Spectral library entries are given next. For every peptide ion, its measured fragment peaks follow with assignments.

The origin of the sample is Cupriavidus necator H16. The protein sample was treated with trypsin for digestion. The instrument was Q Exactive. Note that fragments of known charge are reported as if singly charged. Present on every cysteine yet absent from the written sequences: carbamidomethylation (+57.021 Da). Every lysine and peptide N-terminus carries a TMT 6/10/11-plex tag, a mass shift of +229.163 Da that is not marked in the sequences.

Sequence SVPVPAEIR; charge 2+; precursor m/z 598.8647
(1196.724 100.00) = precursor
(288.205 63.49) = y2
(1041.603 60.65)
(175.120 45.35) = y1
(230.171 43.37) = whole tag
(317.204 40.44) = b1
(781.458 36.82) = y7
(416.273 34.92) = b2
(612.393 31.19) = b4
(298.141 22.16) = int. PAE
(1131.744 20.39)
(388.277 18.27) = a2
(909.526 14.45) = b7
(568.311 12.23) = y5-NH3
(968.626 11.62)
(880.527 10.95) = y8
(136.077 10.69)
(158.093 10.24) = y1-NH3
(169.098 10.14) = int. PA
(376.277 8.86)
(585.338 8.84) = y5
(584.399 8.54) = a4
(967.559 8.54)
(271.178 8.26) = y2-NH3
(513.326 8.18) = b3
(177.103 7.21)
(110.072 6.91)
(173.151 6.60)
(120.082 6.31)
(186.154 5.99)
(197.129 5.89) = int. VP
(570.322 5.86)
(411.226 5.09) = int. PAEI
(168.078 5.05)
(169.134 4.96) = int. VP-CO
(1024.580 4.61)
(780.485 4.55) = b6
(141.103 4.37) = int. PA-CO
(116.072 4.34)
(827.433 4.17)
(156.114 3.97)
(112.088 3.94) = immonium R-NH3
(183.089 3.81)
(115.087 3.67)
(398.262 3.53) = b2-H2O
(709.448 3.52)
(102.056 3.41) = immonium E
(976.623 3.15)
(383.231 3.00)
(167.094 2.97)
(299.193 2.95)
(1178.716 2.92)
(101.072 2.92)
(215.140 2.91) = int. EI-CO
(165.078 2.85)
(764.432 2.83) = y7-NH3
(413.719 2.82)
(273.214 2.56)
(494.263 2.53) = int. PVPAE
(276.172 2.48)
(386.263 2.34)
(580.307 2.33)
(143.119 2.33)
(287.193 2.31)
(117.067 2.22)
(808.419 2.20)
(247.111 2.20)
(365.220 2.14) = int. PVPA
(270.146 2.14)
(552.312 2.01)
(382.210 1.93)
(400.278 1.92)
(338.185 1.91)
(132.082 1.91)
(525.304 1.88)
(657.413 1.84)
(155.082 1.84)
(684.406 1.75) = y6
(490.319 1.71)
(501.324 1.69)
(219.114 1.59)
(301.245 1.59)
(183.150 1.57)
(752.488 1.52) = a6
(301.209 1.49)
(104.054 1.48)
(159.092 1.48)
(1085.682 1.48)
(447.314 1.46)
(157.109 1.44) = y1-H2O
(1638.921 1.42)
(1384.761 1.41)
(200.104 1.35)
(243.135 1.34) = int. EI
(201.088 1.33) = int. AE
(975.622 1.31)
(246.157 1.29)
(144.078 1.26)
(159.077 1.25)
(709.442 1.25) = b5
Estimated confidence: 0.99

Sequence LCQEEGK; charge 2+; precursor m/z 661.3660
(230.171 100.00) = whole tag
(1303.714 27.62)
(376.277 22.53) = y1
(1164.586 18.75)
(1167.595 18.72)
(1146.577 12.17)
(301.209 11.22)
(1166.605 10.88)
(979.472 10.30) = y6
(343.255 10.23) = b1
(388.241 9.73)
(433.299 9.52) = y2
(1162.669 9.44)
(173.150 9.20)
(760.386 8.15) = b4
(820.474 7.95)
(1020.591 7.81)
(1149.588 7.79)
(273.213 7.71)
(1165.687 7.51)
(315.261 7.33) = a1
(1163.594 6.84)
(176.160 6.53)
(186.154 6.38)
(188.160 6.26)
(175.120 6.08)
(746.428 5.90)
(358.230 5.64)
(562.344 5.64) = y3
(588.363 5.36)
(447.315 4.84)
(501.326 4.65)
(691.385 4.57) = y4
(504.336 4.47)
(631.347 4.30) = b3
(817.464 4.24)
(561.401 4.12)
(575.372 4.04)
(1092.544 4.03)
(503.288 3.82) = b2
(330.235 3.66)
(889.430 3.63) = b5
(733.444 3.59)
(473.329 3.57)
(1286.694 3.50)
(482.311 3.38)
(946.454 3.35) = b6
(819.441 2.93) = y5
(945.525 2.74)
(742.369 2.74) = b4-H2O
(443.282 2.68)
(1091.632 2.59)
(1148.600 2.59)
(329.239 2.56)
(1074.553 2.54)
(651.901 2.45)
(1276.773 2.41)
(1257.745 2.32)
(645.377 2.31)
(110.072 2.28)
(560.397 2.26)
(175.157 2.25)
(572.368 2.21)
(948.511 2.19)
(964.469 2.19)
(360.247 2.18)
(718.433 2.17)
(264.143 2.11)
(101.072 2.09) = immonium Q
(1131.568 2.08)
(628.393 2.07)
(329.196 2.07)
(603.348 1.97) = a3
(1163.612 1.96)
(229.168 1.88)
(963.537 1.84)
(445.263 1.83)
(475.292 1.82) = a2
(301.246 1.82)
(155.127 1.81)
(374.226 1.81)
(156.124 1.76)
(529.321 1.75)
(714.375 1.73)
(247.198 1.71)
(112.088 1.70)
(928.442 1.70) = b6-H2O
(588.314 1.66)
(732.394 1.65) = a4
(158.093 1.64)
(414.294 1.61)
(1093.564 1.59)
(653.356 1.56)
(933.561 1.47)
(136.076 1.45)
(159.134 1.39)
(861.441 1.37) = a5
(159.092 1.27)
(101.101 1.27)
(248.182 1.25)
Estimated confidence: 0.99

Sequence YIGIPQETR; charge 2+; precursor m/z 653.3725
(1305.739 100.00) = precursor
(1150.619 61.08)
(230.171 34.45) = whole tag
(276.168 32.03) = y2
(563.341 31.76) = b3
(676.424 31.40) = b4
(393.235 20.62) = b1
(175.120 18.47) = y1
(630.321 14.09) = y5
(913.512 13.12) = y8
(800.427 12.84) = y7
(648.430 11.78) = a4
(613.295 11.69) = y5-NH3
(226.120 11.35) = int. PQ
(365.240 10.66) = a1
(355.163 8.38) = int. PQE
(1076.575 8.18)
(506.319 7.51) = b2
(115.087 5.89)
(158.093 5.73) = y1-NH3
(1133.596 5.31)
(186.154 4.96)
(173.150 4.69)
(110.072 4.58)
(259.141 4.30) = y2-NH3
(1030.580 4.19) = b7
(901.536 3.54) = b6
(112.088 3.43) = immonium R-NH3
(570.290 3.15)
(478.324 3.08) = a2
(136.076 2.76) = immonium Y
(198.125 2.68) = int. PQ-CO
(456.210 2.55) = int. PQET
(596.268 2.27)
(1287.725 2.10)
(1170.595 2.06)
(1241.634 1.94)
(133.087 1.92)
(743.403 1.91) = y6
(116.071 1.87)
(1261.717 1.85)
(144.077 1.71)
(234.146 1.70)
(1312.672 1.70)
(232.142 1.67)
(327.167 1.64)
(1539.774 1.58)
(1107.594 1.57)
(370.174 1.39)
(831.442 1.32)
(216.135 1.31)
(102.056 1.31) = immonium E
(438.199 1.31)
(147.113 1.30)
(143.119 1.30)
(376.277 1.29)
(1033.540 1.20)
(473.238 1.14)
(595.285 1.12)
(258.110 1.11) = int. QE
(1131.619 1.11) = b8
(157.109 1.07) = y1-H2O
(338.136 1.04)
(520.332 1.03)
(101.072 1.03) = immonium Q
Estimated confidence: 0.99

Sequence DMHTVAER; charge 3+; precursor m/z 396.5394
(110.072 100.00) = immonium H
(345.199 50.34) = b1
(175.120 42.63) = y1
(230.172 36.38) = whole tag
(790.493 34.94)
(476.240 33.67) = b2
(1186.813 32.15)
(585.305 25.17) = a3
(376.278 21.34)
(375.201 19.63) = y3
(767.412 17.70)
(156.078 17.60)
(448.246 16.83) = a2
(575.317 16.59) = y5
(474.269 16.25) = y4
(1169.601 15.43)
(637.423 14.38)
(613.299 12.51) = b3
(388.242 11.84)
(158.093 11.72) = y1-NH3
(503.295 11.09)
(273.214 10.47)
(694.367 10.28) = y6-H2O
(416.237 10.19)
(289.208 9.64)
(173.130 8.86) = int. TV-CO
(668.343 8.56)
(112.088 7.77) = immonium R-NH3
(635.370 7.48)
(696.339 6.90) = b4-H2O
(372.247 6.49)
(358.175 6.48) = y3-NH3
(201.088 6.31) = int. AE
(636.425 6.18)
(116.072 6.13)
(475.347 6.10)
(101.072 5.88)
(288.205 5.86)
(572.400 5.78)
(143.119 5.70) = int. VA-CO
(518.353 5.67)
(359.215 5.48)
(502.293 5.46)
(301.210 5.44)
(102.056 5.38) = immonium E
(269.109 5.36) = int. MH
(173.151 4.96)
(287.137 4.64) = y2-NH3
(506.285 4.37)
(357.678 4.06) = b4++
(120.082 4.05)
(173.093 3.92) = int. AE-CO
(132.067 3.89)
(169.135 3.83)
(115.088 3.81)
(501.290 3.71)
(104.054 3.36) = immonium M
(505.323 3.32)
(340.164 3.30)
(201.125 3.20) = int. TV
(269.126 3.20)
(615.377 3.16)
(825.409 3.14) = y7-H2O
(531.290 3.10)
(447.314 3.06)
(159.114 3.05)
(400.278 2.98)
(271.178 2.98)
(634.367 2.97)
(304.163 2.90) = y2
(792.464 2.82)
(712.375 2.82) = y6
(245.151 2.80)
(186.154 2.69)
(136.077 2.63)
(557.307 2.61) = y5-H2O
(633.365 2.53)
(159.078 2.51)
(113.072 2.46)
(670.322 2.27)
(171.114 2.21) = int. VA
(618.348 2.16)
(168.078 2.12)
(1032.694 2.10)
(720.507 2.06)
(417.304 2.04)
(562.379 1.91)
(247.199 1.84)
(193.099 1.82)
(193.109 1.78)
(795.406 1.76) = b5-H2O
(155.083 1.72)
(145.062 1.66)
(683.306 1.60)
(141.103 1.55)
(147.114 1.55)
(155.119 1.54)
(727.494 1.53)
(156.114 1.52)
(636.322 1.51)
Estimated confidence: 0.99

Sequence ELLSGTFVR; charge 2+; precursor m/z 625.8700
(1250.734 100.00) = precursor
(1095.613 60.03)
(230.172 58.10) = whole tag
(175.120 31.20) = y1
(376.278 30.88)
(120.082 28.14) = immonium F
(704.424 18.61)
(331.220 11.42) = a1
(359.215 10.17) = b1
(173.151 8.44)
(830.487 7.69) = b6
(110.072 7.55)
(1078.592 7.54)
(345.199 7.27)
(227.104 7.07)
(905.523 6.95)
(186.154 6.84)
(158.094 6.64) = y1-NH3
(1232.711 6.44)
(472.299 6.44) = b2
(742.432 6.39)
(603.379 5.87)
(640.426 5.70)
(187.109 5.61)
(585.383 5.52) = b3
(572.326 5.48)
(355.163 5.25)
(1021.570 5.01)
(892.528 4.93) = y8
(356.147 4.78)
(136.077 4.52)
(101.072 4.51)
(329.241 4.40)
(505.319 4.39)
(257.163 4.29) = y2-NH3
(504.337 4.29)
(199.109 4.25)
(544.369 4.22)
(477.326 4.14)
(115.088 4.11)
(686.415 4.10)
(977.552 4.10) = b7
(889.501 4.02)
(112.088 4.01) = immonium R-NH3
(689.389 3.99)
(718.434 3.98)
(1059.565 3.92)
(301.246 3.86)
(159.093 3.85)
(666.360 3.82) = y6
(779.444 3.77) = y7
(729.439 3.66) = b5
(116.072 3.53)
(812.475 3.53) = b6-H2O
(539.378 3.52)
(930.521 3.52)
(672.414 3.41) = b4
(284.160 3.32)
(102.056 3.29) = immonium E
(575.373 3.16)
(303.225 3.12)
(576.353 3.11)
(287.197 3.09)
(458.284 3.05)
(920.534 3.03)
(143.119 3.00)
(273.214 2.99)
(490.294 2.94)
(462.261 2.92)
(229.083 2.78)
(562.357 2.77)
(758.402 2.74)
(442.325 2.72)
(802.489 2.62) = a6
(676.402 2.62)
(647.397 2.58)
(201.125 2.50)
(487.310 2.46)
(447.315 2.45)
(228.136 2.39)
(244.131 2.39)
(219.151 2.37)
(343.256 2.37)
(197.130 2.30)
(646.412 2.30)
(167.094 2.23)
(837.509 2.23)
(603.862 2.21)
(690.437 2.18)
(245.125 2.17)
(433.300 2.15)
(949.560 2.10) = a7
(300.121 2.10)
(171.114 2.07)
(143.083 2.04)
(717.449 2.03)
(426.294 2.00)
(142.098 1.99)
(177.104 1.92)
(829.437 1.85)
Estimated confidence: 0.99